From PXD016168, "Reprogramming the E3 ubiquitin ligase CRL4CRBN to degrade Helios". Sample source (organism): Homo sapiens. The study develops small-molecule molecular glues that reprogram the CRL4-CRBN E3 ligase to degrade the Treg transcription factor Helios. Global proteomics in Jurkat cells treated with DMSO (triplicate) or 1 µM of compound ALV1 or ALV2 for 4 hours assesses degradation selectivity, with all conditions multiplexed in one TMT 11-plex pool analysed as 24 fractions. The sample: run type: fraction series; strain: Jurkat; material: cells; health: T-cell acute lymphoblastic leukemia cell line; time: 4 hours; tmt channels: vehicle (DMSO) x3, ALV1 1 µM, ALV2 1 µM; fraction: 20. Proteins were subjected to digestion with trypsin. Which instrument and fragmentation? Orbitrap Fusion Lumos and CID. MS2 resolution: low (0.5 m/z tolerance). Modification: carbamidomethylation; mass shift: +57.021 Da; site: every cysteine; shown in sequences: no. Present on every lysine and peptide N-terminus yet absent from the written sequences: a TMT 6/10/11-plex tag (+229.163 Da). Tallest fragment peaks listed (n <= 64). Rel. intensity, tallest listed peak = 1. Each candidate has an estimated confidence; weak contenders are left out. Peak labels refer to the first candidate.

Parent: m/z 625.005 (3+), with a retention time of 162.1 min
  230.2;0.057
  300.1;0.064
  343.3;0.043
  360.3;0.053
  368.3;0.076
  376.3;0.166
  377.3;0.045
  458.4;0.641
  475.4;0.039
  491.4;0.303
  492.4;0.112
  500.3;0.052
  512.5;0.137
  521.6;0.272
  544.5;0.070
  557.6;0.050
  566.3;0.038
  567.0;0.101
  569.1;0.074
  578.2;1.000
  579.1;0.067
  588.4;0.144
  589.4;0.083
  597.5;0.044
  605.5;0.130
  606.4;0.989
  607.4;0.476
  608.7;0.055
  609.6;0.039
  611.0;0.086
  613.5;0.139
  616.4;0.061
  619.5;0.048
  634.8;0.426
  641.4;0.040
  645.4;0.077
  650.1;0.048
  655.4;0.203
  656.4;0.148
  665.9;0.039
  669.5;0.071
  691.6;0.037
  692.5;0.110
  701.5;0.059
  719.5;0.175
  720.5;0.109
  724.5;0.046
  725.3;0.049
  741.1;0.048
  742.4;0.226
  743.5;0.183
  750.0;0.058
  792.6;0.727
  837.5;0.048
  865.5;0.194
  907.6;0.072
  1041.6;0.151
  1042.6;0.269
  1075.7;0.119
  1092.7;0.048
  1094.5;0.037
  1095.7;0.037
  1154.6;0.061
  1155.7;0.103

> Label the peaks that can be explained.
376.3 (y(1) +K); 491.4 (y(2) +D); 606.4 (y(3) +D); 719.5 (y(4) +L); 360.3 (y(4)^2+); 566.3 (y(8)^2+); 655.4 (b(3) +YYV); 742.4 (b(4) +S); 1041.6 (b(7) +PSD); 521.6 (b(7)^2+); 1154.6 (b(8) +L); 578.2 (b(8)^2+); 634.8 (b(9)^2+ +L); 588.4 (y(3)-18); 701.5 (y(4)-18); 724.5 (b(4)-18); 512.5 (b(7)-18^2+); 377.3 (y(1) isotope); 492.4 (y(2) isotope); 607.4 (y(3) isotope)

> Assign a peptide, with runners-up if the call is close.
YYVSPSDLLDDK (very high)